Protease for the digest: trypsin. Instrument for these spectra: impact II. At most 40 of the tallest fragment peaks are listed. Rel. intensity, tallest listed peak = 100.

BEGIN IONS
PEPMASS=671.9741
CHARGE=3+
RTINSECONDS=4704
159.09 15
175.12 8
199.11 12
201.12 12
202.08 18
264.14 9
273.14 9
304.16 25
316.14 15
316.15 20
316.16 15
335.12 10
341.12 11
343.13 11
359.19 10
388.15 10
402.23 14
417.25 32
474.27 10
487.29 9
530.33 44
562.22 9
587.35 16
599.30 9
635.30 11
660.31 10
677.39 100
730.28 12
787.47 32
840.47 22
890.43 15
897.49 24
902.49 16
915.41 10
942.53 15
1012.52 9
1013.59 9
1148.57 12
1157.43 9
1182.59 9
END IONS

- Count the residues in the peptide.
  The peptide has 17 residues.

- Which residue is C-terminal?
  It is arginine (R).

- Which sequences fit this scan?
  NSWGSNWGNNGYFLIER
Probability: 99%
Other contenders: none close

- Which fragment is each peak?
  175.12 → y(1)
304.16 → y(2)
417.25 → y(3)
530.33 → y(4)
677.39 → y(5)
840.47 → y(6)
897.49 → y(7)
1182.59 → y(10)
202.08 → b(2)
1157.43 → b(11)-NH3
159.09 → immonium W

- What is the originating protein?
  Pro-cathepsin H (Ctsh, P00786), residues 299 to 315.

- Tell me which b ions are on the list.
  b2.